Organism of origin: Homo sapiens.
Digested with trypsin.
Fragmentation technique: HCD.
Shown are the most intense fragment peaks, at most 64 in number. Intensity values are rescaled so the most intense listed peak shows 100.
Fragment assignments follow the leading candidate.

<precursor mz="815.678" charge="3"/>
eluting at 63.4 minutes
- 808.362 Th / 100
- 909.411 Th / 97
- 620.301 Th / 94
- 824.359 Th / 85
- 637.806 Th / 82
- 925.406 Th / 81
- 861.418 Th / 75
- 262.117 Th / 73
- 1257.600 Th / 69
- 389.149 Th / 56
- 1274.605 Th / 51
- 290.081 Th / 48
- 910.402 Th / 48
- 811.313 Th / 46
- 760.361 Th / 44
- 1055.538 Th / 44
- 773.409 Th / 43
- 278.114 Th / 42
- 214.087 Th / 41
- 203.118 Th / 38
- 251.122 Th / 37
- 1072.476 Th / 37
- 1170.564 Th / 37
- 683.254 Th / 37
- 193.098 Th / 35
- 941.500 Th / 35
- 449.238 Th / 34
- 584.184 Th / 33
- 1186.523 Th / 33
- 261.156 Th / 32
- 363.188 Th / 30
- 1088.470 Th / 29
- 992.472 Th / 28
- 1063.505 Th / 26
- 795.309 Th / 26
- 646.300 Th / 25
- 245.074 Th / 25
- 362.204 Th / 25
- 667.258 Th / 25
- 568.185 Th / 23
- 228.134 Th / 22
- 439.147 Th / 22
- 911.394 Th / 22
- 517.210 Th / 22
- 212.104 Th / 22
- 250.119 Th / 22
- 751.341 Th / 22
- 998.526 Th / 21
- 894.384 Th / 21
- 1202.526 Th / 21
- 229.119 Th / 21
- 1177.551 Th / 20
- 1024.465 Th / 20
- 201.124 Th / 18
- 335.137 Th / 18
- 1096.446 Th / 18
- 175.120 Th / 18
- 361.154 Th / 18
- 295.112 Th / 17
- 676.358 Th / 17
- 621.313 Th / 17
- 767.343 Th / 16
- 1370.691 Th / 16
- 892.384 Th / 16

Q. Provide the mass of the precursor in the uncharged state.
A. (m/z − 1.00728) × 3 = 2444.012 Da.

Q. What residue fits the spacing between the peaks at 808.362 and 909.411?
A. The gap amounts to 101.049; the matching residue is threonine (T) at residue mass 101.048.

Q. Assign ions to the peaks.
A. y2+ (261.156), y3+ (362.204), y4+ (449.238), y6+ (620.301), y7+ (751.341), y8+ (808.362), y9+ (909.411), y10+ (1072.476), y11+ (1186.523), b2+ (295.112), b4+ (584.184), b5+ (683.254), b6+ (811.313), b9+ (1096.446), int. GYN (335.137), int. C(+57.02)EV (389.149), int. C(+57.02)EVQ (517.210)

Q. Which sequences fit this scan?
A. FM(+15.99)C(+57.02)EVQVEGYNYTGMGNSTNK (98%)

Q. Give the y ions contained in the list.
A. y2, y3, y4, y6, y7, y8, y9, y10 and y11.

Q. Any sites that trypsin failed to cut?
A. Missed cleavages: none.

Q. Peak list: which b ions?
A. b2, b4, b5, b6 and b9.

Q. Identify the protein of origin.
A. ATP-dependent RNA helicase A (DHX9, Q08211), residues 34 to 54.